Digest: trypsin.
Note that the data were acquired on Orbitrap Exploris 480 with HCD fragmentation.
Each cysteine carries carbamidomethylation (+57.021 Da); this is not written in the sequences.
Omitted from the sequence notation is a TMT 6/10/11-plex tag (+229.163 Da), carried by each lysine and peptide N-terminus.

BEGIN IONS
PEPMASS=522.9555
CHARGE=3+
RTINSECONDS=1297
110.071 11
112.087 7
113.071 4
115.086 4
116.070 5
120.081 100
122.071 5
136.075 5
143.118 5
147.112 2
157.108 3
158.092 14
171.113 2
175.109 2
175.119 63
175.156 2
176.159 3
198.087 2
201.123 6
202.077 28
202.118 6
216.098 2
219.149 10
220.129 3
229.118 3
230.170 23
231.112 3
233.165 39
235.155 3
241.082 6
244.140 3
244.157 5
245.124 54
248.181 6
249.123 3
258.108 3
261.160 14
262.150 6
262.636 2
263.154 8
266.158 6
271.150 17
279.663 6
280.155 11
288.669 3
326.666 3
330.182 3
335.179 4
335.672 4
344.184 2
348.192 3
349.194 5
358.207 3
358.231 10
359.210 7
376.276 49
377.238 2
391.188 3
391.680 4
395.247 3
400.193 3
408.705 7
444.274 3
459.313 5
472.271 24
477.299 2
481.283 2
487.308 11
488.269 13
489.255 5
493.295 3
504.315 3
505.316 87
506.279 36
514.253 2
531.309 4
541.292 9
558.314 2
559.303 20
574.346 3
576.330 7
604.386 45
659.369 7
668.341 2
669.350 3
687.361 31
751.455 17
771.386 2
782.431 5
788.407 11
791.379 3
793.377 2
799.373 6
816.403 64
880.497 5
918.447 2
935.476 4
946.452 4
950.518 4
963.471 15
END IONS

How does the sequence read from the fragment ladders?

The uncharged mass of the precursor at m/z 522.9555 (3+) is 1565.845 Da.

y series, reading in from the C-terminus, initial value water plus a proton (19.018):
y1 376.276: +357.258 = K(+229.16)
y2 505.316: +129.040 = E
y3 604.386: +99.070 = V
y4 751.455: +147.069 = F
y5 880.497: +129.042 = E
Intact peptide (MH+) less the final y ion: 686.35 = a gap (residues unknown)

Reading the b ions from the N-terminus, with a proton (1.007) as the start:
b1 358.231: +357.224 = Q with the terminal +229.16
b2 472.271: +114.040 = N
b3 559.303: +87.032 = S
b4 687.361: +128.058 = Q
b5 816.403: +129.042 = E
b6 963.471: +147.068 = F
From the end of the b ladder to the whole peptide (MH+, less water): 585.37 = a gap (residues unknown)

Calculated mass 1565.846 Da; matched peptide QNSQEFVEK.

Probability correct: 99%
Identified fragments: 120.081 imm. F, 198.087 int. SQ-H2O, 201.123 int. VE-CO, 216.098 int. SQ, 229.118 int. VE, 230.170 whole tag, 244.157 y2-H2O++, 258.108 int. QE, 358.231 b1, 376.276 y1, 444.274 a2, 472.271 b2, 487.308 y2-H2O, 505.316 y2, 531.309 a3, 541.292 b3-H2O, 559.303 b3, 604.386 y3, 659.369 a4, 669.350 b4-H2O, 687.361 b4, 751.455 y4, 788.407 a5, 799.373 b5-NH3, 816.403 b5, 880.497 y5, 935.476 a6, 946.452 b6-NH3, 963.471 b6